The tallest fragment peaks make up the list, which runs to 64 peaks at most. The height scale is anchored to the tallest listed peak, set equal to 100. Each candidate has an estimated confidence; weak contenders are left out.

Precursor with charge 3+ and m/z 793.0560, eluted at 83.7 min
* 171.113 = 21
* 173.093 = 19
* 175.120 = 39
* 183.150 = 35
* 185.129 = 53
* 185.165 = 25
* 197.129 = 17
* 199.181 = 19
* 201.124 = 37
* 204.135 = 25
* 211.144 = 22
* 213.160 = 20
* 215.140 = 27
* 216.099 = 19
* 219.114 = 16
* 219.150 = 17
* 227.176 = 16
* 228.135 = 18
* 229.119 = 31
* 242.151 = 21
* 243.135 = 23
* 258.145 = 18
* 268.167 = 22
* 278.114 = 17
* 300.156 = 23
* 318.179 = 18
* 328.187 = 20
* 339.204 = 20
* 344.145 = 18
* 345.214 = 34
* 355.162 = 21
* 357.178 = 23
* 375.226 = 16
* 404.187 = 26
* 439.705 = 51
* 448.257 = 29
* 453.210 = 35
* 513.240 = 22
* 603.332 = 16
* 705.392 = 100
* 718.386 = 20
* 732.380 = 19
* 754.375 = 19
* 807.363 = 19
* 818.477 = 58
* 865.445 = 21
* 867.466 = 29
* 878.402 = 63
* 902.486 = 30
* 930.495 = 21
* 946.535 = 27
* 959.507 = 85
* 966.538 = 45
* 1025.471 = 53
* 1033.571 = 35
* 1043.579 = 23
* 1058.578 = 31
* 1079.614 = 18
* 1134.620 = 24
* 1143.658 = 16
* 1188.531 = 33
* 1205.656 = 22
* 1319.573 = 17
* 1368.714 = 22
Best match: HDSLPEQAFYMVGGIDEVIEK
Estimated probability: 0.90
Modifications: none
Molecular formula: C106H161N25O35S
Theoretical neutral mass: 2376.1308 Da
Mass error: +6.5 ppm
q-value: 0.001
Fragment matches:
* 171.113 = 21 "?"
* 173.093 = 19 "?"
* 175.120 = 39 "?"
* 183.150 = 35 "?"
* 185.129 = 53 "?"
* 185.165 = 25 "?"
* 197.129 = 17 "?"
* 199.181 = 19 "?"
* 201.124 = 37 "?"
* 204.135 = 25 "?"
* 211.144 = 22 "?"
* 213.160 = 20 "?"
* 215.140 = 27 "?"
* 216.099 = 19 "?"
* 219.114 = 16 "?"
* 219.150 = 17 "?"
* 227.176 = 16 "?"
* 228.135 = 18 "GGI internal"
* 229.119 = 31 "?"
* 242.151 = 21 "?"
* 243.135 = 23 "?"
* 258.145 = 18 "y2-H2O+"
* 268.167 = 22 "?"
* 278.114 = 17 "?"
* 300.156 = 23 "?"
* 318.179 = 18 "?"
* 328.187 = 20 "?"
* 339.204 = 20 "?"
* 344.145 = 18 "DEV internal"
* 345.214 = 34 "?"
* 355.162 = 21 "PEQ internal"
* 357.178 = 23 "?"
* 375.226 = 16 "?"
* 404.187 = 26 "b7++"
* 439.705 = 51 "b8++"
* 448.257 = 29 "?"
* 453.210 = 35 "b4+"
* 513.240 = 22 "b9++"
* 603.332 = 16 "?"
* 705.392 = 100 "?"
* 718.386 = 20 "?"
* 732.380 = 19 "y6+"
* 754.375 = 19 "?"
* 807.363 = 19 "b7+"
* 818.477 = 58 "?"
* 865.445 = 21 "?"
* 867.466 = 29 "?"
* 878.402 = 63 "b8+"
* 902.486 = 30 "y8+"
* 930.495 = 21 "?"
* 946.535 = 27 "?"
* 959.507 = 85 "y9+"
* 966.538 = 45 "?"
* 1025.471 = 53 "b9+"
* 1033.571 = 35 "?"
* 1043.579 = 23 "?"
* 1058.578 = 31 "y10+"
* 1079.614 = 18 "?"
* 1134.620 = 24 "?"
* 1143.658 = 16 "?"
* 1188.531 = 33 "b10+"
* 1205.656 = 22 "?"
* 1319.573 = 17 "b11+"
* 1368.714 = 22 "?"

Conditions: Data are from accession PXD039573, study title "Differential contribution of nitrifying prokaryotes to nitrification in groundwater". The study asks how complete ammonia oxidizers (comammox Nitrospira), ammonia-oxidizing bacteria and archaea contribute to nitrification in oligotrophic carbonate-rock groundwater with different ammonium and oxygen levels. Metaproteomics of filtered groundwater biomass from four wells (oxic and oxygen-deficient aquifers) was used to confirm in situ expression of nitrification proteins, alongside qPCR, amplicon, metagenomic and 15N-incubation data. Experimental condition: material: groundwater filter biomass (0.2 µm); setting: karstic carbonate rock aquifer groundwater; extract: phenol-chloroform protein extract, in-gel tryptic digest. The digest was prepared with trypsin. How were the spectra acquired? On Q Exactive HF, using HCD.